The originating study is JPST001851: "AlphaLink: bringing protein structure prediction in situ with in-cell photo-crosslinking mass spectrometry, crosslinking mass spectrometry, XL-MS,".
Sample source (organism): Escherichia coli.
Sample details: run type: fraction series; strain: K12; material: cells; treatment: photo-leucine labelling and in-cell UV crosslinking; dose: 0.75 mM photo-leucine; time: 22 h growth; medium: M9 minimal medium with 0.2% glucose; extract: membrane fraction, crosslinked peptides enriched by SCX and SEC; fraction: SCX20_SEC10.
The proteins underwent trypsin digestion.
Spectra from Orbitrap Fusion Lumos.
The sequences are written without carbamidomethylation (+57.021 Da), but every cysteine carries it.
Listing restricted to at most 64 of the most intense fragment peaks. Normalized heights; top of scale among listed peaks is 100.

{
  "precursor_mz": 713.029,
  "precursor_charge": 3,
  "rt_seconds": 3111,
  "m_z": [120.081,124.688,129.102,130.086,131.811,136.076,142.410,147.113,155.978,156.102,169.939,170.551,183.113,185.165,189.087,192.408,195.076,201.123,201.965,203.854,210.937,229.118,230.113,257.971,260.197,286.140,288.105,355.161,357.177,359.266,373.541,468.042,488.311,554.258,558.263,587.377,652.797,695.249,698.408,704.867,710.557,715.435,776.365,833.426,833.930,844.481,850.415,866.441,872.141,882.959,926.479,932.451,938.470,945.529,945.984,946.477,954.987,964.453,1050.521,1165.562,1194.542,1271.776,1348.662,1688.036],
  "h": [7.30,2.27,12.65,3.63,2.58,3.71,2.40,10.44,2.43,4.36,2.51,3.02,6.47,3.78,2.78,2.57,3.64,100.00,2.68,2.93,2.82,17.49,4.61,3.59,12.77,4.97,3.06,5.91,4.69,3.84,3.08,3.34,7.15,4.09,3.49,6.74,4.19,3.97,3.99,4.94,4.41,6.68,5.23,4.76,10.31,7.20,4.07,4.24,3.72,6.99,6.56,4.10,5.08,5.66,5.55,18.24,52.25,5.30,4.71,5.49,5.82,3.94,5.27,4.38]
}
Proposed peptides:
#1 DIGSVSRDTFNTEQVEVIK [near certain]
Mods: none | Elemental formula: C91H149N25O34 | Calculated monoisotopic mass: 2136.0699 Da | Explained intensity: 66% | Source protein: Catecholate siderophore receptor Fiu (fiu, Q8X7W7) | Location: 136-154 | Neutral mass: 2136.065 Da | Order not shown by the fragments: D1-I2, S6-N11
Marked peaks: y(1) (147.113), y(2) (260.197), y(3) (359.266), y(4) (488.311), y(5) (587.377), y(6) (715.435), y(7) (844.481), y(8) (945.529), y(14)(2+) (833.426), y(15)(2+) (882.959), y(16)(2+) (926.479), y(17)(2+) (954.987), b(2) (229.118), b(3) (286.140), y(1)-H2O (129.102), y(1)-NH3 (130.086), y(6)-NH3 (698.408), y(17)-H2O(2+) (945.984), y(17)-NH3(2+) (946.477), b(4)-H2O (355.161), a(2) (201.123), internal EQV (357.177), immonium F (120.081)